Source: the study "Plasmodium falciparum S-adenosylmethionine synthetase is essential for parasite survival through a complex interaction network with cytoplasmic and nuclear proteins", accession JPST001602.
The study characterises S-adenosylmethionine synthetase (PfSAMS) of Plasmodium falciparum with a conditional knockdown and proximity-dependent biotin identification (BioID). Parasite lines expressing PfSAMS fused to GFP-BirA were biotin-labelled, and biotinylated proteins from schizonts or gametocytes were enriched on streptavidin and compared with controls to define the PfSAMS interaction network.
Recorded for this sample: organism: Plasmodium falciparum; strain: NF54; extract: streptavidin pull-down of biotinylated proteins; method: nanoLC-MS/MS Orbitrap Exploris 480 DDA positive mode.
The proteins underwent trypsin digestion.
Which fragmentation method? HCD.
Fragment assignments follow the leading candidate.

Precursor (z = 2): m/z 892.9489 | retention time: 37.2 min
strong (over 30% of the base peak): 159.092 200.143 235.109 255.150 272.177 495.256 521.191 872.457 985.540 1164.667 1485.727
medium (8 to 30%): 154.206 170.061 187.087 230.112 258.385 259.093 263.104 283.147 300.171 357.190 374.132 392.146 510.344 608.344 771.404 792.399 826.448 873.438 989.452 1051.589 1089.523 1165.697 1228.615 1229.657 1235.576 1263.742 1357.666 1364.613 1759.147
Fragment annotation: immonium W at 159.092, int SF at 235.109, a(2)+ at 272.177, b(2)+ at 300.171, b(3)+ at 357.190, y(4)+ at 495.256, y(5)+ at 608.344, y(6)+ at 771.404, y(7)+ at 872.457, y(8)+ at 985.540, y(10)+ at 1228.615, y(11)+ at 1357.666, y(13)+ at 1485.727
First choice: WLGAENELTYINSFK
ID confidence: 99%
Next best: none
Mods: none
Molecular formula: C83H121N19O25
Calculated mass: 1783.8781 Da
Precursor error: +2.9 ppm
Matched intensity: 50%
Bonds covered: 9 of 14
Residues the ladder does not order: W1-L2, N6-E7, N12-K15